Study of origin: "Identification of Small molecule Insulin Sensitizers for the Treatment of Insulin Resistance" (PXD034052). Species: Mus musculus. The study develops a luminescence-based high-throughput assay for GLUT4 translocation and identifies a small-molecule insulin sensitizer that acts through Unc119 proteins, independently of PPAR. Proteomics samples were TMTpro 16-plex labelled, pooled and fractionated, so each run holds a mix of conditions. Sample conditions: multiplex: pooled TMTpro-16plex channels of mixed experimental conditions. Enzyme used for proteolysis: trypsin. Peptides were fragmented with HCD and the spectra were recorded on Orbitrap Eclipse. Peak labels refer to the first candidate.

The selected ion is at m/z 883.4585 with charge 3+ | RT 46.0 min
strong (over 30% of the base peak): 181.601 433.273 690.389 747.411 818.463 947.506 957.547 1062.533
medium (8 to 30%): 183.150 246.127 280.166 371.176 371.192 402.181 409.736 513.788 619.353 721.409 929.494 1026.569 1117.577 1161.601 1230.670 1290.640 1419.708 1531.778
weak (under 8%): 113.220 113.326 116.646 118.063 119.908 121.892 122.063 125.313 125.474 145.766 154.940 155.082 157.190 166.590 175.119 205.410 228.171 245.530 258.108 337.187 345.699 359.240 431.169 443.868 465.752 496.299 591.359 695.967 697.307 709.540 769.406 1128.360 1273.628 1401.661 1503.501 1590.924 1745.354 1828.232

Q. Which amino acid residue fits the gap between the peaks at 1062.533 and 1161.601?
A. Measured gap 99.068 versus residue mass 99.068: a match to valine (V).

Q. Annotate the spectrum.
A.
155.08 → GP internal
175.12 → y1
258.11 → QE internal
359.24 → y3
371.18 → PLC(+57.02) internal
371.19 → LQE internal
402.18 → C(+57.02)LQ internal
409.74 → y7²⁺
433.27 → b1
496.30 → y4
591.36 → a2
619.35 → b2
690.39 → b3
721.41 → y6
747.41 → b4
818.46 → y7
929.49 → y8-H2O
947.51 → y8
957.55 → b6
1062.53 → y9
1117.58 → b7
1161.60 → y10
1230.67 → b8
1273.63 → y11-NH3
1290.64 → y11
1531.78 → y13

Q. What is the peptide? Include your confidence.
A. (+304.21)-QWAGPLC(+57.02)LQEVDEPPQHALR (prob. 99%)

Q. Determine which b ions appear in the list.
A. b1, b2, b3, b4, b6, b7 and b8.

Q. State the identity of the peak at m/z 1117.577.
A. m/z 1117.577 corresponds to b7, i.e. the first 7 residues (QWAGPLC), charge 1+.

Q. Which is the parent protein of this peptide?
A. Phosphatidylethanolamine-binding protein 1 (Pebp1, P70296), residues 7 to 26.

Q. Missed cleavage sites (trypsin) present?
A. Missed cleavages: none.